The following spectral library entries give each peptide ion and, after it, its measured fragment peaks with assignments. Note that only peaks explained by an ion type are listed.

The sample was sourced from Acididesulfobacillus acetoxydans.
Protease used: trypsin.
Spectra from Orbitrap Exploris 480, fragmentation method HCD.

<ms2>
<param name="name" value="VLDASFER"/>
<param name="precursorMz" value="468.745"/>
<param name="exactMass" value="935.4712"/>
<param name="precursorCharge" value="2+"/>
<peak_mz>102.056 159.077 175.120 185.166 187.074 213.161 287.136 328.189 434.207 451.236 521.237 538.266 609.301 706.320 707.309 724.330 837.415</peak_mz>
<relInt>2 2 10 44 1 13 2 5 1 3 1 12 30 2 3 100 24</relInt>
<annotation>"Imm-E" "int AS" "y1" "a2" "int DA" "b2" "y2-NH3" "b3" "y3-NH3" "y3" "y4-NH3" "y4" "y5" "y6-H2O" "y6-NH3" "y6" "y7"</annotation>
</ms2>
Certainty: very high, 99%

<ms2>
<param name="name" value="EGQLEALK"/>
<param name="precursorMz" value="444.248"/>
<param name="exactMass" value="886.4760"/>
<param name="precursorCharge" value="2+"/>
<peak_mz>101.071 102.055 129.103 130.087 147.114 157.135 159.078 169.062 185.129 186.088 187.072 201.088 214.157 215.141 225.124 242.153 242.188 243.134 260.198 297.121 299.172 314.172 315.131 331.236 342.211 371.213 410.204 442.270 460.279 539.248 573.364 684.399 701.425 758.448</peak_mz>
<relInt>24 20 37 24 58 12 3 29 6 31 2 6 3 2 2 3 3 8 29 100 2 16 4 54 11 4 10 26 73 7 62 19 9 11</relInt>
<annotation>"Imm-Q" "a1" "y1-H2O" "y1-NH3" "y1" "int AL-CO" "a2" "b2-H2O" "int AL" "int GQ" "b2" "int EA" "int QL-CO" "int LE-CO" "int LE-H2O" "int QL" "y2-H2O" "int LE" "y2" "b3-H2O" "int GQL" "int LEA" "b3" "y3" "y6-H2O++" "y7-NH3++" "b4-H2O" "y4-H2O" "y4" "b5-H2O" "y5" "y6-NH3" "y6" "y7"</annotation>
</ms2>
Certainty: very high, 99%

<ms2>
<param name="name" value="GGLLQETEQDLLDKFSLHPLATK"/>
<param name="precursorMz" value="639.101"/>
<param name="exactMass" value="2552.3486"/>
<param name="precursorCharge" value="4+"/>
<peak_mz>101.072 102.056 110.072 120.082 129.103 130.088 147.114 199.182 200.141 203.105 213.088 227.177 228.136 230.115 231.098 240.099 242.152 244.096 244.130 248.164 258.111 313.226 319.203 333.701 341.222 359.157 507.297 529.338 533.306 562.830 571.345 628.857 652.687 666.396 685.400 741.939 779.484 799.455 854.971 863.486 866.510 919.481 928.006 970.021 978.530 1013.584 1034.549 1043.050 1098.557 1256.714 1369.785</peak_mz>
<relInt>11 15 26 10 33 6 12 15 11 14 10 7 100 10 12 7 21 6 7 12 12 16 6 7 18 5 10 83 8 6 13 16 18 22 16 20 7 38 32 23 22 9 15 7 37 24 10 24 14 11 7</relInt>
<annotation>"Imm-Q" "Imm-E" "Imm-H" "Imm-F" "y1-H2O" "y1-NH3" "y1" "int LL-CO" "a3" "int ET-CO" "int ET-H2O" "int LL" "b3" "int QE-CO" "int ET" "int QE-H2O" "int LQ" "int QD" "int DK" "y2" "int QE" "a4" "y3" "y6++" "b4" "int QET" "y9++" "y5" "y14+++" "y10-NH3++" "y10++" "y11++" "y17+++" "y6" "y12++" "y13++" "y7" "y14++" "y15-NH3++" "y15++" "y8" "y16-NH3++" "y16++" "y17-NH3++" "y17++" "y9" "y18-NH3++" "y18++" "y19-NH3++" "y11" "y12"</annotation>
</ms2>
Certainty: very high, 99%

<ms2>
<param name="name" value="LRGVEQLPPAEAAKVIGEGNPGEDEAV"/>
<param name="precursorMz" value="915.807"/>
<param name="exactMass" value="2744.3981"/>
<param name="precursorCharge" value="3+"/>
<peak_mz>102.056 118.087 189.124 284.126 316.115 399.153 431.145 528.196 555.325 683.379 716.313 780.453 796.471 836.991 837.491 865.517 910.121 1015.563 1157.101 1190.660 1214.630 1332.718</peak_mz>
<relInt>10 11 14 11 8 42 7 26 8 13 64 40 88 22 37 9 21 100 20 12 14 20</relInt>
<annotation>"Imm-E" "y1" "y2" "int PGE" "int DEA" "int PGED" "int GEDE" "int PGEDE" "b5" "b6" "y7" "b15++" "b7" "b16++" "b16++ isotope" "b17++" "p-NH3+++" "b20++" "b23++" "b11" "b24++" "b13"</annotation>
</ms2>
Certainty: high, 90%